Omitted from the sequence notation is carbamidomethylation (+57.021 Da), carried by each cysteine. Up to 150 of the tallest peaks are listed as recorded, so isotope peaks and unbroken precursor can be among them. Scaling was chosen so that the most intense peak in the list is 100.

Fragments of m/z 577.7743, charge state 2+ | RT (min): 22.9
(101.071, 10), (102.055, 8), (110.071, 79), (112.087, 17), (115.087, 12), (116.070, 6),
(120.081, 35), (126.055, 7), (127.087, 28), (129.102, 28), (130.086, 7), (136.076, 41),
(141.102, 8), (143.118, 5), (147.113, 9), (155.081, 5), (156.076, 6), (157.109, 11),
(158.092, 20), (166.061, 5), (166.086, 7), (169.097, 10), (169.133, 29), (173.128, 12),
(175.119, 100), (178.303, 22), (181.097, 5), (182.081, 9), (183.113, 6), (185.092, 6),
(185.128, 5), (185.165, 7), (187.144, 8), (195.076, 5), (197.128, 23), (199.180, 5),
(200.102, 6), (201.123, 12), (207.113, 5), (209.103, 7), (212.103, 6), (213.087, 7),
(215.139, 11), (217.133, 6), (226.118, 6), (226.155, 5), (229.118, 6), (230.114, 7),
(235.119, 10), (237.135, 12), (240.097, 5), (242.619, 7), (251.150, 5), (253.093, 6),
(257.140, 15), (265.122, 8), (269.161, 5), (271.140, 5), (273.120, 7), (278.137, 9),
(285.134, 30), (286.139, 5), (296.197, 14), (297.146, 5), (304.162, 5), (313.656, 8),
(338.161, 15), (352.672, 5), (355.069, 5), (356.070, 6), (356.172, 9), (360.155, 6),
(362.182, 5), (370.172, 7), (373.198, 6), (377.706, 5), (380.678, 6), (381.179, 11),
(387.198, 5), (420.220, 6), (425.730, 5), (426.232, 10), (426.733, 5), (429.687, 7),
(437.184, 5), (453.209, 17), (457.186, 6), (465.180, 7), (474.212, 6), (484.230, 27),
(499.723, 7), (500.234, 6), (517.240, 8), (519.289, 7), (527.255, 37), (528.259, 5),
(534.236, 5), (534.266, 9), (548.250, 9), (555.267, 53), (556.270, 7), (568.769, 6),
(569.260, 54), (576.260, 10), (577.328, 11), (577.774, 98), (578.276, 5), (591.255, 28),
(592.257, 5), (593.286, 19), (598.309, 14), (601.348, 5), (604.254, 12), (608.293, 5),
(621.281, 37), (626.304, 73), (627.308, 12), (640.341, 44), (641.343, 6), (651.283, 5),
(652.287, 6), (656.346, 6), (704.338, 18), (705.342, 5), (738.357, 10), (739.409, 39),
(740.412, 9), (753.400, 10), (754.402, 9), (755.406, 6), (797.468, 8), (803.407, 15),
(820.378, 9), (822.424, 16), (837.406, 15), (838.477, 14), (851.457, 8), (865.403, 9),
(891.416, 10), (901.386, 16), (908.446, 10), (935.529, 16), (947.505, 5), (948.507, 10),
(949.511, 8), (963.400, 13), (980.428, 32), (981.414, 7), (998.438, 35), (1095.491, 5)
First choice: RPM(+31.99)GFPFDR
Confidence: fairly confident, 85%
Mods: dioxidation on M3; Molecular formula: C51H75N15O14S; Theoretical neutral mass: 1153.5339 Da; Precursor mass error: +0.2 ppm; Share of listed intensity explained: 31%; Bonds covered: 7 of 8
Ion assignments:
Imm-R-NH3: 112.087
Imm-F: 120.081
y1-H2O: 157.109
y1-NH3: 158.092
y1: 175.119
b2-NH3: 237.135
y2-NH3: 273.120
internal PFD: 360.155
b4-NH3: 457.186
internal PM(+31.99)GF: 465.180
b4: 474.212
y8 2+: 499.723
y4-NH3: 517.240
y4: 534.266
precursor-H2O 2+: 568.769
precursor-NH3 2+: 569.260
precursor 2+: 577.774
precursor 2+ 13C: 578.276
a5: 593.286
b5-NH3: 604.254
b5: 621.281
y6: 738.357
a7: 837.406
b7: 865.403
y7: 901.386
b8-NH3: 963.400
b8: 980.428
y8-NH3: 981.414
y8: 998.438

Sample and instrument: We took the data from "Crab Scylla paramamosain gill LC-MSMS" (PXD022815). Biological source: Scylla paramamosain. Enzyme: trypsin. Instrument used: Orbitrap Fusion Lumos. Fragmentation used: HCD.